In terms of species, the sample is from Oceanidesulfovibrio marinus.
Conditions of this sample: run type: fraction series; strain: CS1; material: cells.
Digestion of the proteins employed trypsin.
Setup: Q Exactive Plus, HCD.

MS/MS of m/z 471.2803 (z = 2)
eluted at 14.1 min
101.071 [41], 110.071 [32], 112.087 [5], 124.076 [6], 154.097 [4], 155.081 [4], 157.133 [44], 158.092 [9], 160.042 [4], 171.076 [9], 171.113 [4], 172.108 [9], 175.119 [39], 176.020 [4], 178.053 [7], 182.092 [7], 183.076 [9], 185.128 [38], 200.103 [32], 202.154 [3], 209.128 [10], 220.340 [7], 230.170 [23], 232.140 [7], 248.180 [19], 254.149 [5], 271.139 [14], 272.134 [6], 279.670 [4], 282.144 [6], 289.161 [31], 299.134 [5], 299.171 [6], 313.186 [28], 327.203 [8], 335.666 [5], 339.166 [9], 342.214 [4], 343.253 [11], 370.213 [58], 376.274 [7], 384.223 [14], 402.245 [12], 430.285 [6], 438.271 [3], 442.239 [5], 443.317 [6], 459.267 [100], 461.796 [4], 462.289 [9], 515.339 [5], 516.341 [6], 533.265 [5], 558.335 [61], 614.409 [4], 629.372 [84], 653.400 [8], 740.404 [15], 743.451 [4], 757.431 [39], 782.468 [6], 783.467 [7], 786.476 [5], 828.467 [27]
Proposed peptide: IAQAVGLGGR
Confidence in the match: near certain, 99%
Precursor mass error: +0.7 ppm
Explained intensity: 68%
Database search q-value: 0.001
Organism: Oceanidesulfovibrio marinus
Residues whose order the peaks leave open: none
Fragment ions: 175.12 = y1 +R, 232.14 = y2 +G, 289.16 = y3 +G, 402.25 = y4 +L, 459.27 = y5 +G, 558.34 = y6 +V, 279.67 = y6(2+), 629.37 = y7 +A, 757.43 = y8 +Q, 828.47 = y9 +A, 185.13 = b2 +IA, 313.19 = b3 +Q, 384.22 = b4 +A, 653.40 = b7 +VGL, 158.09 = y1-NH3, 272.13 = y3-NH3, 442.24 = y5-NH3, 740.40 = y8-NH3, 157.13 = a2, 171.11 = int AV, 172.11 = int AQ-CO, 200.10 = int AQ, 271.14 = int AQA, 299.17 = int QAV, 327.20 = int VGLG, 101.07 = immonium Q, 112.09 = immonium R-NH3